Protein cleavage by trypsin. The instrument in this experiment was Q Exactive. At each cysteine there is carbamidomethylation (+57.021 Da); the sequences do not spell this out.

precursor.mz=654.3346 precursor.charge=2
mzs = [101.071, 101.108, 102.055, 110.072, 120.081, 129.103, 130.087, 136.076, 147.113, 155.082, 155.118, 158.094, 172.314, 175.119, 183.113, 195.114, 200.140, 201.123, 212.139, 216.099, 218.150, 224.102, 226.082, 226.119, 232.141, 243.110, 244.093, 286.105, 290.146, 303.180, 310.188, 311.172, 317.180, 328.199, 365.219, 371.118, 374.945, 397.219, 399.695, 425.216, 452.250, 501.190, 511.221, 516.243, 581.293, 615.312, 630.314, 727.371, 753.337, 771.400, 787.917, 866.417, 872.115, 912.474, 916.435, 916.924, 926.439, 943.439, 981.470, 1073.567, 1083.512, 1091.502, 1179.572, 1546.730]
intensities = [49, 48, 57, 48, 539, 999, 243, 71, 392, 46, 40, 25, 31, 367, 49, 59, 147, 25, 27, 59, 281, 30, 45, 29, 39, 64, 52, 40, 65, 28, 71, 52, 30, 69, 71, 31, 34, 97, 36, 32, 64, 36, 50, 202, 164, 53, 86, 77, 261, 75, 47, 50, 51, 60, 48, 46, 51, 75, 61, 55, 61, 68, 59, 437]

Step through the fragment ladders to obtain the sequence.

At charge 2+, a precursor m/z of 654.3346 gives a neutral mass of 1306.655 Da.

Reading from the C-terminal end, the y series starts at water plus a proton (19.018):
y1 147.113: +128.095 = K
y2 218.150: +71.037 = A
y3 365.219: +147.069 = F
y4 452.250: +87.031 = S
y5 581.293: +129.043 = E
y7 753.337: +172.044 = a mass that would fit D + G
y8 866.417: +113.080 = L/I
y ion 1179.572: +313.155 = a gap, not read here
How far from the last y ion to MH+? 128.09 = K

Reading the b ions from the N-terminus, with a proton (1.007) as the start:
b2 200.140: +199.133 = a mass that would fit A + K
b3 328.199: +128.059 = Q
b ion 727.371: +399.172 = a gap, not read here
b ion 943.439: +216.068 = a mass that would fit D + T, or E + S
Gap between the last b ion and the whole peptide (MH+, less water): 346.21 = a gap, not read here

b 200.140 plus y 1179.572 differs from the neutral mass plus two protons by 71.04 = A
b 328.199 plus y 866.417 differs from the neutral mass plus two protons by 114.05 = N

Putting the steps together: KAQNL[172.044]ESFAK. This is not a full sequence. I and L are not distinguished.

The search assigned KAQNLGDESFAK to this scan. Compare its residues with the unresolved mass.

GD weighs 172.048, for the gap of 172.044.
Its calculated mass is 1306.652 Da, and the precursor gives 1306.655.

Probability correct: 99%
Assigned peaks: 129.10: y1-H2O, 120.08: Imm-F, 147.11: y1, 218.15: y2, 753.34: y7, 130.09: y1-NH3, 581.29: y5, 200.14: b2, 727.37: b7, 943.44: b9, 310.19: b3-H2O, 365.22: y3, 328.20: b3, 1091.50: y10-NH3, 243.11: internal QN, 452.25: y4, 1179.57: y11, 102.06: Imm-E, 311.17: b3-NH3, 866.42: y8, 101.07: Imm-Q, 183.11: b2-NH3, 101.11: a1, 425.22: b4-NH3, 201.12: y2-NH3